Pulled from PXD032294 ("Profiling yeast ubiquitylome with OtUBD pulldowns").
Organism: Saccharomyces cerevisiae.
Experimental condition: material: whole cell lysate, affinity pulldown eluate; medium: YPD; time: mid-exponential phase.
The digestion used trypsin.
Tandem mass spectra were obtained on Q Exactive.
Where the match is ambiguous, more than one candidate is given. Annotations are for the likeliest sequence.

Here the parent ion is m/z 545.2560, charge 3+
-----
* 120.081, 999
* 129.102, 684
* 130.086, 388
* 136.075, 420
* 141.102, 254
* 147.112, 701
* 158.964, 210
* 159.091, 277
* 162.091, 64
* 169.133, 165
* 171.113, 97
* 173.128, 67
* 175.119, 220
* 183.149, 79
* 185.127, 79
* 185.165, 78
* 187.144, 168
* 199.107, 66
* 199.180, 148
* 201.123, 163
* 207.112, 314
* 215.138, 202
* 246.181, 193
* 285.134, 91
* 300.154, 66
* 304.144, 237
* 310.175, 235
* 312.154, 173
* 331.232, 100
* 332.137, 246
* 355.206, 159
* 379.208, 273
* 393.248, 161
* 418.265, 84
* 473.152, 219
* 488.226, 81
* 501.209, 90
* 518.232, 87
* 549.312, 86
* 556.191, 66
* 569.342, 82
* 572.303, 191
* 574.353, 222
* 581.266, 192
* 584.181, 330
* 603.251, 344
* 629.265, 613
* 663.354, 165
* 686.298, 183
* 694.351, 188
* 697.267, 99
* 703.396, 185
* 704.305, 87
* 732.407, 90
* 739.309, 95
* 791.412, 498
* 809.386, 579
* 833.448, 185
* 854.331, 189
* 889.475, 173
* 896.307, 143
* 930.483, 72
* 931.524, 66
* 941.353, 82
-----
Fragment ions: [(175.119, "y1"), (379.208, "y3"), (581.266, "y5"), (694.351, "y6"), (809.386, "y7"), (285.134, "b2"), (501.209, "b4"), (629.265, "b5"), (312.154, "internal-PVD"), (120.081, "imm F")]
Interpretation: HFSEQPVDISDFGR
Est. probability: 99%
Calculated monoisotopic mass: 1632.7532 Da
Intensity explained: 25%
Protein: ATP-dependent helicase ULS1 (ULS1, Q08562)
Taxon: Saccharomyces cerevisiae
Measured neutral mass: 1632.746 Da
Order not shown by the fragments: H1-F2, S3-E4, P6-V7, S10-D11, F12-G13